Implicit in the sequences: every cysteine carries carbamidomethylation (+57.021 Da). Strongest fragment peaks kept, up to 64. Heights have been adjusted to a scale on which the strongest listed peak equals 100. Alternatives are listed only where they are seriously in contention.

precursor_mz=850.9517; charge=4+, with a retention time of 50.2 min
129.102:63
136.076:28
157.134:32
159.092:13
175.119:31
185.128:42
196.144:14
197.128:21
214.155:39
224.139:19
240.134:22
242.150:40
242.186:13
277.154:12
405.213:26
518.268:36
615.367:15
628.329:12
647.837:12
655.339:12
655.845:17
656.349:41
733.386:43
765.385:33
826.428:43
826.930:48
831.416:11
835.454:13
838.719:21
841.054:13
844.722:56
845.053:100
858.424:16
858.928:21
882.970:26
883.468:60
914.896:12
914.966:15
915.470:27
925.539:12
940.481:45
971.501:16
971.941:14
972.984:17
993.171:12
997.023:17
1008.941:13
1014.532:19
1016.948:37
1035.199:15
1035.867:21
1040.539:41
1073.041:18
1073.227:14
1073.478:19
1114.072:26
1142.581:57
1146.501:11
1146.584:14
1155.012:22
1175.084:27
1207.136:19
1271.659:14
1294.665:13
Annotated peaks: 175.12 (y1+ +R), 831.42 (y7+), 656.35 (y11++), 765.39 (y13++ +AM[Oxidation]), 858.42 (y14++ +W), 914.97 (y15++ +L), 1035.20 (y27+++), 185.13 (b2+ +AL), 925.54 (b9+), 1014.53 (b27+++), 1294.67 (y11-NH3+), 647.84 (y11-NH3++), 733.39 (y13-CH4SO++), 826.43 (y14-CH4SO++), 882.97 (y15-CH4SO++), 157.13 (a2+), 242.15 (AGL internal), 405.21 (GFSI internal), 136.08 (immonium Y), 159.09 (immonium W), 826.93 (y14-CH4SO++ isotope), 858.93 (y14++ isotope), 915.47 (y15++ isotope)
Candidates, best first: {"ALLKEAGLEKGFSIDLWAM[Oxidation]PVQRPYNPNAR": 0.90}
PTMs: oxidation on M19 | Monoisotopic mass: 3399.7762 Da | Explained intensity: 37% | Cleavages seen: 10 of 29 | Protein: Dipeptide-binding protein (dppA, P23847) | Position in protein: 361-390 | Taxon: Escherichia coli | Precursor neutral mass: 3399.778 Da | Order not fixed by the main ion series: A1-L2, K4-E9, K10-D15, A18-M19, P20-R23, P24-P27, N28-A29

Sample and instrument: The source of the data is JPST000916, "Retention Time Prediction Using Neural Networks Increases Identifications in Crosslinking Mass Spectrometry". Organism: Escherichia coli. The study develops a neural network (xiRT) to predict chromatographic retention times of crosslinked peptides and uses them to rescore crosslink identifications. Data come from a DSS-crosslinked E. coli lysate separated by SEC, SCX, hSAX and reversed-phase chromatography, and from a crosslinked Fanconi anaemia monoubiquitin ligase complex separated by SCX and reversed phase. Recorded for this sample: material: Fanconi anaemia monoubiquitin ligase complex; extract: SCX fractionation; fraction: SCX 25 to 28. Cleavage enzyme: trypsin. Analysis was carried out on Q Exactive.